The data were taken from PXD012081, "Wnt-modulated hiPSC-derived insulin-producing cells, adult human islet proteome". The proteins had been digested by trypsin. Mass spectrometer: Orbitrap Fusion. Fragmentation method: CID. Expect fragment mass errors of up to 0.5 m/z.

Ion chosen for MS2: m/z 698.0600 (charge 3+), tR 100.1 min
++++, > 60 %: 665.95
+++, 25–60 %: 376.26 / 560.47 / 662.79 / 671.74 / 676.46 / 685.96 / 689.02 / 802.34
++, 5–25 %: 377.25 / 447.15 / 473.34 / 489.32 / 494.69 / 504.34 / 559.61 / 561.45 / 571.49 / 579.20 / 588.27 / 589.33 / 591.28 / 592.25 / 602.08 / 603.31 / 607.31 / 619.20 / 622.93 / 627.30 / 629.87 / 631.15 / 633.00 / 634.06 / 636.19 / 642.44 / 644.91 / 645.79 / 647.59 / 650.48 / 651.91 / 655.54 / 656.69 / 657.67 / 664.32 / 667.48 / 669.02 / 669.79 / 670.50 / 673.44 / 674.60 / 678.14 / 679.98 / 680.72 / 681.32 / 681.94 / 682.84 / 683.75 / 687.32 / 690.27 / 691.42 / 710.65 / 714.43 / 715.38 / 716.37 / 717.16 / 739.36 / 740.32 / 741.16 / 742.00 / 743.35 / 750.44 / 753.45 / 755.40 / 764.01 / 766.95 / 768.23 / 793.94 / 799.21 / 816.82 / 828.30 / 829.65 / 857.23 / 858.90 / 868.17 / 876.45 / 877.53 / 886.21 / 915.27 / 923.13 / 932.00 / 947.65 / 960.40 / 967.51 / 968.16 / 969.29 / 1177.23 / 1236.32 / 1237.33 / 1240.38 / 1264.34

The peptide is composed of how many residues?
Its length is 14 residues.

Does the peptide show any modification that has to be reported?
Yes, specifically a TMT 6/10/11-plex tag on the N-terminus and a TMT 6/10/11-plex tag on K14.

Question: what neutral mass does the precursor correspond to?
2091.158 Da, which is the difference m/z − 1.00728 multiplied by 3.

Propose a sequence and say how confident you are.
(+229.16)-NITQLSYQSHMALK(+229.16)
Est. probability: 0.99

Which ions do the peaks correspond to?
802.34 b12++
560.47 y3
376.26 y1
766.95 b11++
691.42 y4
489.32 y2
858.90 b13++
377.25 y1 isotope
673.44 y4-H2O
561.45 y3 isotope

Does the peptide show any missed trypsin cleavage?
None present.